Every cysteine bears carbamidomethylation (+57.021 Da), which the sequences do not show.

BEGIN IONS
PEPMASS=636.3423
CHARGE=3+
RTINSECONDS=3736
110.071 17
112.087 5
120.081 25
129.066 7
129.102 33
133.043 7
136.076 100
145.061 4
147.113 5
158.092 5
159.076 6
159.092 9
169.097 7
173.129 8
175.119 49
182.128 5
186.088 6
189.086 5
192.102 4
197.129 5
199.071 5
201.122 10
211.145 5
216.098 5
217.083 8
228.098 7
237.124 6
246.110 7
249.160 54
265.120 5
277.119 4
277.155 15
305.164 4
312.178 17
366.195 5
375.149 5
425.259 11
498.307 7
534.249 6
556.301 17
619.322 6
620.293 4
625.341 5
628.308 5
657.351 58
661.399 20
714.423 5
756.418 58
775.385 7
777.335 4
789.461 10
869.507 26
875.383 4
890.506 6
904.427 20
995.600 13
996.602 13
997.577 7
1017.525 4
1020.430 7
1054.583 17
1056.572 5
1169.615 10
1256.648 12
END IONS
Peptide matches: {"GERVWFELTQGSITKR": "strong"}
Mods: none | Precursor error: -0.5 ppm | Bond coverage: 7 of 15 | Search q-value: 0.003 | Taxon: Homo sapiens | Measured neutral mass: 1906.005 Da
Peaks accounted for:
ion	m/z
immonium R-NH3	112.087
immonium F	120.081
y1-NH3	158.092
a2	159.076
immonium W	159.092
y1	175.119
b5	628.308
y6	661.399
b6	775.385
y7	789.461
y8	890.506
b7	904.427
b8	1017.525
Probable second peptide in the scan: IYTGSESDGQIVTMIHR/3 at m/z 636.32, with b2 277.155, y2 312.178, y3 425.259, y4 556.301, y5 657.351, y6 756.418, y7 869.507, y9 1054.583, y10 1169.615, y11 1256.648

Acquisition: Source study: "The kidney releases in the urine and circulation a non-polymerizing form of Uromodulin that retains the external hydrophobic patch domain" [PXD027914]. Origin (species): Homo sapiens. Sample details: material: urine; method: Orbitrap Exploris 480, FAIMS 3 compensation voltages, 180 min gradient. The protease here was trypsin. Fragmentation | HCD.